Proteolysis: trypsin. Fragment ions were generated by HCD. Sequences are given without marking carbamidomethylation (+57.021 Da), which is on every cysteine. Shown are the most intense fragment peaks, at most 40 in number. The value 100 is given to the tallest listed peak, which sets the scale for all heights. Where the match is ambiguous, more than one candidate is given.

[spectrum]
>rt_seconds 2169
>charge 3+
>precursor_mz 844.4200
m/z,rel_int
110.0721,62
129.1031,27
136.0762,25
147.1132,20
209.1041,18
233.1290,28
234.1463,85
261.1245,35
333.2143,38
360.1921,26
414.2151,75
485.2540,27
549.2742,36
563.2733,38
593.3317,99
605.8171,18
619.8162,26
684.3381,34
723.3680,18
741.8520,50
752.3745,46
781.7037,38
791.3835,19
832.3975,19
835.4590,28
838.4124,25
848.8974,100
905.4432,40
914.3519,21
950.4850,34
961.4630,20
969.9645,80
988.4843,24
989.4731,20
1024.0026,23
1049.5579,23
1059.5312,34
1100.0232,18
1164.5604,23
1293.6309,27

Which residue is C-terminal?
K, lysine.

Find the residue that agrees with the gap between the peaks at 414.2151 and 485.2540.
The observed gap, 71.0389, agrees with the residue mass of alanine (A), 71.0371.

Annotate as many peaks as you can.
110.07	immonium H
129.10	y1-H2O
136.08	immonium Y
147.11	y1
209.10	internal HA
233.13	internal PY-CO
234.15	y2
261.12	internal PY
333.21	y3
360.19	internal PYV
414.22	b3
485.25	b4
563.27	b9++
593.33	y5
619.82	b10++
684.34	b11++
723.37	b6
741.85	b12++
752.37	y19+++
791.38	b13++
835.46	y7
838.41	prec-H2O+++
848.90	b14++
905.44	b15++
950.49	y8
969.96	b16++
988.48	b8
1024.00	y17++
1049.56	y9
1059.53	y18++
1100.02	b18++
1293.63	y11

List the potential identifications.
LYHAHTHQHLQ[+0.9840]DVDIEPYVSK, probability 99%